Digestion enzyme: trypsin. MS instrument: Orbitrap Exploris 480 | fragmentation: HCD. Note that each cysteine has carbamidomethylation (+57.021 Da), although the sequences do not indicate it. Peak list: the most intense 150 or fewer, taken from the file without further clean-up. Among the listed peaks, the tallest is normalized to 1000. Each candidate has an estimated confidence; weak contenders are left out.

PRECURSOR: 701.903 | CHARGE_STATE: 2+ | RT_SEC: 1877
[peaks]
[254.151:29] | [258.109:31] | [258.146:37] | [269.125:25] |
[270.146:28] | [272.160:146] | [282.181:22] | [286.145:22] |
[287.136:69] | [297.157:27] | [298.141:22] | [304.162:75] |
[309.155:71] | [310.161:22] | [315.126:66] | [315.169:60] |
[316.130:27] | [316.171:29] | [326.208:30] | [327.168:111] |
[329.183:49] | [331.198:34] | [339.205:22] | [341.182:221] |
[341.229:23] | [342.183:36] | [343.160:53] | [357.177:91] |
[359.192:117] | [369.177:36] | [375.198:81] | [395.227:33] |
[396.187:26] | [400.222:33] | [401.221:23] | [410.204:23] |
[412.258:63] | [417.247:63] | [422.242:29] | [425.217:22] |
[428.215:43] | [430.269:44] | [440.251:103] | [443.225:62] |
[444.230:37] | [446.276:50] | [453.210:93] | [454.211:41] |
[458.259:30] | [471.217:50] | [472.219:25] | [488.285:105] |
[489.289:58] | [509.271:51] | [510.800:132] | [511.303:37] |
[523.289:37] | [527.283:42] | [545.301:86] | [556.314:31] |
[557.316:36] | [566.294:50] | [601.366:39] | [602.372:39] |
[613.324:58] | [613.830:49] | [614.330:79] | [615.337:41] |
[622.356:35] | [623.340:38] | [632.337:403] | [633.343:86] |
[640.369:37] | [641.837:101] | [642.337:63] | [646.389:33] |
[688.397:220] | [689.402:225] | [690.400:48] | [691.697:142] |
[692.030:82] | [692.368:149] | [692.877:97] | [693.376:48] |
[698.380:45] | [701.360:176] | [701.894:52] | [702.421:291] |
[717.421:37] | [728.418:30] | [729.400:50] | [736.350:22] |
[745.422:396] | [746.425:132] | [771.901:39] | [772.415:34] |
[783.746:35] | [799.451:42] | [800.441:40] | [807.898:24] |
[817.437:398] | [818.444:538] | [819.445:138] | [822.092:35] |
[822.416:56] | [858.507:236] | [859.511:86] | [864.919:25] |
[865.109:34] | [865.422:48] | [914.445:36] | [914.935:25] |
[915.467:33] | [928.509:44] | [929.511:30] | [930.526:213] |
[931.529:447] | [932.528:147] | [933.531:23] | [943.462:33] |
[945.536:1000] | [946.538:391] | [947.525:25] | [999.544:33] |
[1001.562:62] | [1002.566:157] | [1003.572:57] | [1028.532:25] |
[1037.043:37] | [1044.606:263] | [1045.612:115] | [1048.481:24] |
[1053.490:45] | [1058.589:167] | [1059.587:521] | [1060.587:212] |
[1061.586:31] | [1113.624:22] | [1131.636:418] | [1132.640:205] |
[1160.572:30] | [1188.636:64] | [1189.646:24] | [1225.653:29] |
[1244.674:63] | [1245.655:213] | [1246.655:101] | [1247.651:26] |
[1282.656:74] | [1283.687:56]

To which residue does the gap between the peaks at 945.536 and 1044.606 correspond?
The two peaks differ by 99.070; this matches valine (V), residue mass 99.068.

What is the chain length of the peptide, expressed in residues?
It has 13 residues.

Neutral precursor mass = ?
Mass (neutral) 1401.791 Da, computed as (m/z − 1.00728) × 2.

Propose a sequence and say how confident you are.
1. TGLSVSLLSQIER - 0.90

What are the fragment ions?
254.151: b3-H2O
258.146: internal GLS
272.160: b3
287.136: y2-NH3
304.162: y2
329.183: internal LSQ
331.198: a4
341.182: b4-H2O
342.183: b4-H2O+i
359.192: b4
400.222: y3-NH3
417.247: y3
430.269: a5
440.251: b5-H2O
458.259: b5
527.283: b6-H2O
545.301: b6
557.316: y10-H2O^2
614.330: y5-H2O
615.337: y5-H2O+i
632.337: y5
633.343: y5+i
640.369: b7-H2O
701.894: prec^2
745.422: y6
746.425: y6+i
928.509: y8-NH3
929.511: y8-NH3+i
945.536: y8
946.538: y8+i
1044.606: y9
1045.612: y9+i
1113.624: y10-H2O
1131.636: y10
1132.640: y10+i
Probably mixed in: GVGEGAIESILEAR/2 at m/z 700.87, with b4 343.160, y3 375.198, b6 471.217, y4 488.285, y5 601.366, y6 688.397, y7 817.437, y8 930.526, y9 1001.562, y10 1058.589